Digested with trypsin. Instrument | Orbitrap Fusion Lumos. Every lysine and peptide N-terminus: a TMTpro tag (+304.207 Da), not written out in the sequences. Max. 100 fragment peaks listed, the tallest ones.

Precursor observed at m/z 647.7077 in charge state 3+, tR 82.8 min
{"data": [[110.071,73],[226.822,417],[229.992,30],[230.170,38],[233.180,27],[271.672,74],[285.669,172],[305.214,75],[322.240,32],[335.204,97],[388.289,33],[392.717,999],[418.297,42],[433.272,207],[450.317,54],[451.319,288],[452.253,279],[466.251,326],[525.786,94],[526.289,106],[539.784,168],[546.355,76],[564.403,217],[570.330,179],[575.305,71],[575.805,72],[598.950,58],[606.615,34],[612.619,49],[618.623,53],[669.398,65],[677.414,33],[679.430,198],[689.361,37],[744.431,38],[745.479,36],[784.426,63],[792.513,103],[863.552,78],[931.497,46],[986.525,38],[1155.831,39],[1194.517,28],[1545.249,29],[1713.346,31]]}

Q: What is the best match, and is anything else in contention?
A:
#1 QHVDFFALDLK	0.99

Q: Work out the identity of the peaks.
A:
392.717 → b4²⁺
466.251 → b5²⁺
451.319 → y1
564.403 → y2
433.272 → b1
679.430 → y3
570.330 → b2
285.669 → b2²⁺
539.784 → b6²⁺
792.513 → y4
335.204 → b3²⁺
863.552 → y5
305.214 → intact tag
110.071 → imm(H)
575.805 → b7²⁺+i
575.305 → b7²⁺
669.398 → b3
784.426 → b4
931.497 → b5
689.361 → b9²⁺